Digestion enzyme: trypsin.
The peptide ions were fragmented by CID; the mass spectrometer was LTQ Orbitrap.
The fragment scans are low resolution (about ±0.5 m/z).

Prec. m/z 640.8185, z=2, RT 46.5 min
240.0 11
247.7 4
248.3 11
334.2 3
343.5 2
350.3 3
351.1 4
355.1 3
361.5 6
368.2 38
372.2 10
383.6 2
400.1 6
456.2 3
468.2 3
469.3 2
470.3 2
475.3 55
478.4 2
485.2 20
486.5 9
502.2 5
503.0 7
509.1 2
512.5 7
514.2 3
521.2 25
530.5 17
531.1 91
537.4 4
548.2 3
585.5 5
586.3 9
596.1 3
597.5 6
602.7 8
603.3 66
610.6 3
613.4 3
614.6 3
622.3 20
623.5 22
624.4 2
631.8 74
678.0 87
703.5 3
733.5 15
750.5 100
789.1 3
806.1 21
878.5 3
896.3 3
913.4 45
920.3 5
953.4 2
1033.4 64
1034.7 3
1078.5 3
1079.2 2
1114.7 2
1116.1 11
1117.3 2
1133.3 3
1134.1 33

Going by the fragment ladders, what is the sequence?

From precursor m/z 640.8185 and charge 2+, the neutral mass comes to 1279.622 Da.

y ladder, read from the C-terminal end, beginning with water plus a proton (19.018):
y2 248.3: +229.3 = tentatively D + N, or K/Q + T, order unknown
y4 475.3: +227.0 = tentatively A + R, or K/Q + V, or L/I + N, order unknown
y5 603.3: +128.0 = K/Q
y6 750.5: +147.2 = F
y7 913.4: +162.9 = Y
Subtract the last y ion from the whole peptide (MH+): 367.2 = a stretch that the mass alone does not identify

b fragments, read from the N-terminus, starting with one proton (1.007):
b? 240.0: +239.0 = a stretch that the mass alone does not identify
b? 368.2: +128.2 = K/Q
b? 531.1: +162.9 = Y
b? 678.0: +146.9 = F
b? 806.1: +128.1 = K/Q
b? 920.3: +114.2 = N
b? 1033.4: +113.1 = L/I
Gap from the last b ion to MH+ - H2O: 229.2 = tentatively D + N, or K/Q + T, order unknown

The steps fix [239.0](K/Q)YF(K/Q)NL[229.3], where a mass stands for residues that they leave open. L = Leu or Ile.

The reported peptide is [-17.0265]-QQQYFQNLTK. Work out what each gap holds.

[-17.0265]-QQ weighs 239.091, for the gap of 239.0.
TK weighs 229.143, for the gap of 229.3.
Peptide mass: 1279.620 Da (calculated).

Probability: 99%
Matched peaks: y2 at 248.3 | y4 at 475.3 | y5 at 603.3 | y6 at 750.5 | y7 at 913.4 | y8^2 at 521.2 | b2 at 240.0 | b3 at 368.2 | b4 at 531.1 | b5 at 678.0 | b6 at 806.1 | b7 at 920.3 | b8 at 1033.4 | y5-NH3 at 586.3 | b3-NH3 at 351.1 | b4-NH3 at 514.2 | prec-H2O^2 at 631.8